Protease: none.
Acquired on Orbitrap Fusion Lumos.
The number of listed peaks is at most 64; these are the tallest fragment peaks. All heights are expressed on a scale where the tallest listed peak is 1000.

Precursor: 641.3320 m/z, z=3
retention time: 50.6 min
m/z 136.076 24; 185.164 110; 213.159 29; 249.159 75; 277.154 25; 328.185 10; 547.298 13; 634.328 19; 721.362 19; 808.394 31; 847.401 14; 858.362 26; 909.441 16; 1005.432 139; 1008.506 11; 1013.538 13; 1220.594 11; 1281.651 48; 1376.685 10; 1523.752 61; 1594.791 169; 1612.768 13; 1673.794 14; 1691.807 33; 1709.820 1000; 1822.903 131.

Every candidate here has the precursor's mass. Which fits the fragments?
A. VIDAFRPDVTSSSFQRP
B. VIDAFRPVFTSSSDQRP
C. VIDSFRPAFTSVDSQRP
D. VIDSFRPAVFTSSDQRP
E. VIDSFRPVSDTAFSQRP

A, which is VIDAFRPDVTSSSFQRP. Matched b and y ions per candidate: 15 for A, 8 for B, 5 for C, 5 for D and 6 for E.

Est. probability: 99%
Matched peaks: 185.164 (a(2)) | 213.159 (b(2)) | 328.185 (b(3)) | 547.298 (y(4)) | 634.328 (y(5)) | 721.362 (y(6)) | 808.394 (y(7)) | 909.441 (y(8)) | 1008.506 (y(9)) | 1013.538 (b(9)) | 1220.594 (y(11)) | 1376.685 (y(12)) | 1523.752 (y(13)) | 1594.791 (y(14)) | 1691.807 (y(15)-18) | 1709.820 (y(15)) | 1822.903 (y(16))